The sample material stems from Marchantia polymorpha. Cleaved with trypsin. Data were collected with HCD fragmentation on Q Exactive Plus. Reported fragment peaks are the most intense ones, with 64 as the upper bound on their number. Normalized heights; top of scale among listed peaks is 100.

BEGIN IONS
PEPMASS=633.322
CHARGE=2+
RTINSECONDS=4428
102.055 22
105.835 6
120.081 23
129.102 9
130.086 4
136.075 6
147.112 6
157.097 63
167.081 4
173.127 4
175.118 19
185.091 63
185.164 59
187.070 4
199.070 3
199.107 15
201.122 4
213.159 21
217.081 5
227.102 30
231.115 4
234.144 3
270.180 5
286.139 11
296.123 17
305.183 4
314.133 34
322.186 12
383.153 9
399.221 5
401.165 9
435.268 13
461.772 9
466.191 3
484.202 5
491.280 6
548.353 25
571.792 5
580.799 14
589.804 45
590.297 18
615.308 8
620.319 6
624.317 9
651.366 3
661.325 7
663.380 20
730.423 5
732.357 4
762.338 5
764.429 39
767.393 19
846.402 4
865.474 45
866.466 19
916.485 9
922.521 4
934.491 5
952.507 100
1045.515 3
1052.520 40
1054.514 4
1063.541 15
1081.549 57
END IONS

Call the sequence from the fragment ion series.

The precursor, m/z 633.322 with charge state 2+, has neutral mass 1264.629 Da.

Stepping through the y ions from the C-terminus, beginning from water plus a proton (19.018):
y1 175.118: +156.100 = R
y2 322.186: +147.068 = F
y3 435.268: +113.082 = L/I
y4 548.353: +113.085 = L/I
y5 663.380: +115.027 = D
y6 764.429: +101.049 = T
y7 865.474: +101.045 = T
y8 952.507: +87.033 = S
y9 1081.549: +129.042 = E
Delta mass, final y ion to intact peptide (MH+): 184.09 = a gap that could be P + S

The b ions, taken from the N-terminus, build up from a proton (1.007):
b2 185.091: +184.084 = a gap that could be P + S
b3 314.133: +129.042 = E
b4 401.165: +87.032 = S

Result: (184.084 Da)ESTTDLLFR, incomplete where a mass is shown. L = Leu or Ile.

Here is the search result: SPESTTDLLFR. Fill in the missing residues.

184.084 = SP (calculated 184.085)
The peptide's calculated mass is 1264.630 Da.

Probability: 99%
Peak labels: 102.055 Imm-E, 120.081 Imm-F, 157.097 a2, 167.081 b2-H2O, 175.118 y1, 185.091 b2, 199.070 internal-ES-H2O, 199.107 internal-PE-CO, 217.081 internal-ES, 227.102 internal-PE, 286.139 a3, 296.123 b3-H2O, 314.133 b3, 322.186 y2, 383.153 b4-H2O, 401.165 b4, 435.268 y3, 484.202 b5-H2O, 548.353 y4, 580.799 y10-H2O²⁺, 589.804 y10²⁺, 624.317 precursor-H2O²⁺, 663.380 y5, 764.429 y6, 865.474 y7, 934.491 y8-H2O, 952.507 y8, 1063.541 y9-H2O, 1081.549 y9